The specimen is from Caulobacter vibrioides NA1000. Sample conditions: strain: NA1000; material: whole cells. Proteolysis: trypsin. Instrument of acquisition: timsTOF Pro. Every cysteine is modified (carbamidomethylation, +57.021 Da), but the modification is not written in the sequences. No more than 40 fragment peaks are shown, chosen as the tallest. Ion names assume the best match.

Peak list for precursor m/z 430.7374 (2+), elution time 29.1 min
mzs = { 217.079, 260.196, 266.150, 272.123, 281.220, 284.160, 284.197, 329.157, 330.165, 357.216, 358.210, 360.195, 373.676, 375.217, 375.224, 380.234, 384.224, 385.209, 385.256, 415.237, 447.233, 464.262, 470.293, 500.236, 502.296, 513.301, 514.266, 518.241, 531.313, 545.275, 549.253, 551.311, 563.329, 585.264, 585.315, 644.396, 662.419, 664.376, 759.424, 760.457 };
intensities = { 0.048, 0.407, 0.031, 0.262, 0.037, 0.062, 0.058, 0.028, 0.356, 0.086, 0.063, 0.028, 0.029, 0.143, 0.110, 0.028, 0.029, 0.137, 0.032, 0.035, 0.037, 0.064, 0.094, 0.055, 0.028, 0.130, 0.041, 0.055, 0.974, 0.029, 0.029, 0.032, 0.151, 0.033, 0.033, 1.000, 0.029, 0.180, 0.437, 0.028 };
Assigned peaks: {"260.196": "y2 +LK", "375.224": "y3 +D", "531.313": "y5 +VG", "644.396": "y6 +L", "759.424": "y7 +D", "217.079": "b2 +TD", "330.165": "b3 +L", "357.216": "y3-H2O", "513.301": "y5-H2O", "272.123": "internal VGD", "385.209": "internal DLVG"}
Match: TDLVGDLK 90%
Mods: none | Share of listed intensity explained: 72% | Backbone bonds with an ion: 5 of 7 | Protein: Methionine adenosyltransferase (metK, A0A0H3C5U2) | Residues: 397-404 | Precursor neutral mass: 859.460 Da